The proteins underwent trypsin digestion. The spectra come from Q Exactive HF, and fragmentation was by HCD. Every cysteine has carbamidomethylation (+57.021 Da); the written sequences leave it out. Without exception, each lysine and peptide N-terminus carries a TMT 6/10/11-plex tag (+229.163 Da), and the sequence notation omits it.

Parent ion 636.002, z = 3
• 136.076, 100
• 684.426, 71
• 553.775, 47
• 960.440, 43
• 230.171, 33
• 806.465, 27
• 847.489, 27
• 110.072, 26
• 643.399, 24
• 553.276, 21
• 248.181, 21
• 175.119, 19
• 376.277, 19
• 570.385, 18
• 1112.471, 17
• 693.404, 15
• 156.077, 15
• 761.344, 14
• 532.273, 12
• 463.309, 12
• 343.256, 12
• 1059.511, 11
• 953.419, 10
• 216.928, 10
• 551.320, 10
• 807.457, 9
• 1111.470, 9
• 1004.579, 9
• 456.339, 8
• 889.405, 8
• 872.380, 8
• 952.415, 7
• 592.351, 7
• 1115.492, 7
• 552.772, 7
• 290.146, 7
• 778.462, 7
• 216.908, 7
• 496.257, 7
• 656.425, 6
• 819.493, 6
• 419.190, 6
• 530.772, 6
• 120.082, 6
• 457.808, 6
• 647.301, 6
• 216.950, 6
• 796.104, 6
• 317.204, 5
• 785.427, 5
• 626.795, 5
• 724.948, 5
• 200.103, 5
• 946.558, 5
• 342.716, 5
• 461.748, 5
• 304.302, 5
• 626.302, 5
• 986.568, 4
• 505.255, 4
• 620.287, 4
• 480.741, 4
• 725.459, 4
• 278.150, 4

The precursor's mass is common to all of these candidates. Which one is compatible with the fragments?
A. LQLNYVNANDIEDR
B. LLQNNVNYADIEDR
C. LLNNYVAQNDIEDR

Which one? C, LLNNYVAQNDIEDR. Count the b and y ions that match: 7 for A, 7 for B and 15 for C.

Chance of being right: 0.99
Labelled peaks: y1 at 175.119, y2 at 290.146, y3 at 419.190, y4 at 532.273, y5 at 647.301, y6 at 761.344, y7 at 889.405, y8 at 960.440, y9 at 1059.511, b1 at 343.256, b2 at 456.339, b3 at 570.385, b4 at 684.426, b5 at 847.489, b6 at 946.558, y7-NH3 at 872.380, a5 at 819.493, int. AQ at 200.103, Imm-Y at 136.076, cleaved tag at 230.171